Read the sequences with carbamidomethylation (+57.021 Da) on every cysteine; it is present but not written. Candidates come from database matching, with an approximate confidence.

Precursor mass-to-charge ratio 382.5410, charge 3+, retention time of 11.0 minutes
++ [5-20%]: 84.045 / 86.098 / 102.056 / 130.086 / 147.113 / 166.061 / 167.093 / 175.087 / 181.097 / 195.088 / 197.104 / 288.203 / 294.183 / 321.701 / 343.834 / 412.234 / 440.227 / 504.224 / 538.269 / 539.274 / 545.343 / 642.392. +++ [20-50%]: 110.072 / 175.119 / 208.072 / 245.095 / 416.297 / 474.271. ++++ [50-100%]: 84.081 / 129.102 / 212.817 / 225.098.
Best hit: M(ox)RAEPEKIR
Confidence: high, 99%
From protein: Clathrin light chain (DPMN_021210, A0A9D4NMH8) | Location: 103-111 | Neutral mass: 1144.601 Da
Fragment matches: 84.045 imm E-H2O, 84.081 imm K-NH3, 86.098 imm L/I, 102.056 imm E, 175.119 y1, 288.203 y2, 321.701 y5²⁺, 416.297 y3, 440.227 b4-CH4SO, 504.224 b4, 545.343 y4, 642.392 y5

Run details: Organism of origin: Dreissena polymorpha. For digestion, trypsin was used. The measurements were made on Q Exactive.